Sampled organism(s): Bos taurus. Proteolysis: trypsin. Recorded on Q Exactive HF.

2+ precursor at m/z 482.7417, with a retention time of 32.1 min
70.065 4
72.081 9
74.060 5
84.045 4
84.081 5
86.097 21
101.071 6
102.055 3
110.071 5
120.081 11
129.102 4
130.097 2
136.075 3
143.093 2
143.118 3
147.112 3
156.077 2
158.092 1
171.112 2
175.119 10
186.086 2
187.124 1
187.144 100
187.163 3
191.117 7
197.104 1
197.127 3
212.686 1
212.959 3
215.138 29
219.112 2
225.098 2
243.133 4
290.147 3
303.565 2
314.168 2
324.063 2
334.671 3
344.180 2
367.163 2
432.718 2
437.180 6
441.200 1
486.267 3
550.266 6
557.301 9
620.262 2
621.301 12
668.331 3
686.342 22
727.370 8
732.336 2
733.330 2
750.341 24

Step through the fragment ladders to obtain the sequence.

The precursor m/z of 482.7417 at charge 2+ translates to a neutral mass of 963.469 Da.

y series, read from the C-terminus, beginning at water plus a proton (19.018):
y1 175.119: +156.101 = R
y2 290.147: +115.028 = D
y3 437.180: +147.033 = M(+15.99)
y4 550.266: +113.086 = L/I
y5 621.301: +71.035 = A
y6 750.341: +129.040 = E
End of the y ladder to MH+: 214.14 = a gap, perhaps L/I + T

Beginning at a proton (1.007), read the b ions from the N-terminus:
b2 215.138: +214.131 = a gap, perhaps L/I + T
b3 344.180: +129.042 = E

These steps get as far as [gap 214.131]EALM[Oxidation]DR, leaving the gaps open. L stands for leucine or isoleucine, which have the same mass.

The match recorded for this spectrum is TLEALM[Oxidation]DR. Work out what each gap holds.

TL accounts for the 214.131 gap (calc. 214.132).
Its calculated mass is 963.470 Da, and the precursor gives 963.469.

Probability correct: 0.99
Assignments: 175.119 [y1], 290.147 [y2], 437.180 [y3], 550.266 [y4], 621.301 [y5], 750.341 [y6], 215.138 [b2], 344.180 [b3], 158.092 [y1-NH3], 486.267 [y4-CH4SO], 557.301 [y5-CH4SO], 686.342 [y6-CH4SO], 732.336 [y6-H2O], 367.163 [y6-NH3 2+], 197.127 [b2-H2O], 74.060 [a1], 187.144 [a2], 243.133 [int LE], 314.168 [int LEA], 84.045 [Imm-E-H2O], 86.097 [Imm-L/I], 102.055 [Imm-E]